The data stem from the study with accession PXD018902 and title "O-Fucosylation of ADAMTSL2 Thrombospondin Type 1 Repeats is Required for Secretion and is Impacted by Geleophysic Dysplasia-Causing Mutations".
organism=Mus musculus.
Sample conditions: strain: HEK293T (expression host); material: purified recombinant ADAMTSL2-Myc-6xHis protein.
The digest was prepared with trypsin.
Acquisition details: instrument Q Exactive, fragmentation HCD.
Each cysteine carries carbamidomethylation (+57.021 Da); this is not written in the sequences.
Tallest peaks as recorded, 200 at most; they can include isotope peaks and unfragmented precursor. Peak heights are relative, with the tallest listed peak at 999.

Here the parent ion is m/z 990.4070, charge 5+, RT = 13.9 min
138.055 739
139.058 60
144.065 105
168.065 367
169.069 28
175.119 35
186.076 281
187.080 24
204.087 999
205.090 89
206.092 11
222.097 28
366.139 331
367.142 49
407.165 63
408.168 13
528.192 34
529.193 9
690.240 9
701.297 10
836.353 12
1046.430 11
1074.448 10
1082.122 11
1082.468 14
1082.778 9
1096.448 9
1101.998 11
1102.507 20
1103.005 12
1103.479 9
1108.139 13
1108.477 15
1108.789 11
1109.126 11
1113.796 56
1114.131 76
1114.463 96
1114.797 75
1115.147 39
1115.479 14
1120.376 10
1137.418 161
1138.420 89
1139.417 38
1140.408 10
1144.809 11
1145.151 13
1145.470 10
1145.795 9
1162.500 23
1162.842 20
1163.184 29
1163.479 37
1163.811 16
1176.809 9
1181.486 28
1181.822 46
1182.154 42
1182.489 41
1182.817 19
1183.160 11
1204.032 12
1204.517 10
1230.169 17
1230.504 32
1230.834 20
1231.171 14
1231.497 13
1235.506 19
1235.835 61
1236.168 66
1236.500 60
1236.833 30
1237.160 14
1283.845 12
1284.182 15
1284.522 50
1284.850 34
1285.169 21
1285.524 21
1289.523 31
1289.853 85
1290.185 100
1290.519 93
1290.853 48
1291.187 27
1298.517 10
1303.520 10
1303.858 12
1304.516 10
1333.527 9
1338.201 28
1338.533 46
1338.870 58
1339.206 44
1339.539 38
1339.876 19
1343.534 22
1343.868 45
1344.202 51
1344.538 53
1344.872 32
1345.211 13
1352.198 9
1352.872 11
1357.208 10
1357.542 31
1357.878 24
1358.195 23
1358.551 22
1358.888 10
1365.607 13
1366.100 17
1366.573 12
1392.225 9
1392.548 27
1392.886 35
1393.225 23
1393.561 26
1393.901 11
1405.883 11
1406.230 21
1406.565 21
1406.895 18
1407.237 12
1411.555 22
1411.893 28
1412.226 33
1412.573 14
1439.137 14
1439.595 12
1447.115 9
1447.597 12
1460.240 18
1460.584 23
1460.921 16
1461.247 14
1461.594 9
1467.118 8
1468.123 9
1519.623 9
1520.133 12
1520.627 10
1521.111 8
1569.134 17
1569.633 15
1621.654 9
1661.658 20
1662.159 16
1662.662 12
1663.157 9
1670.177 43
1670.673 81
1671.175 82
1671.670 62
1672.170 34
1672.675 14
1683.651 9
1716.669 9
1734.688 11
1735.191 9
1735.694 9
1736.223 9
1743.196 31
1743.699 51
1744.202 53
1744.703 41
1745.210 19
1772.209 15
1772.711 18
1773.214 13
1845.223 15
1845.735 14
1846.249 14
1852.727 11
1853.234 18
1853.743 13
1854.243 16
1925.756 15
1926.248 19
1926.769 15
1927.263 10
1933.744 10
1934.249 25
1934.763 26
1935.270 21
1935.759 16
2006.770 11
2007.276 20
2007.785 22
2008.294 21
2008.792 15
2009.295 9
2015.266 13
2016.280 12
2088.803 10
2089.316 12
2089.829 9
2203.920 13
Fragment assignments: no ion series assigned
Peptide call: no peptide assigned
Observed mass: 4946.999 Da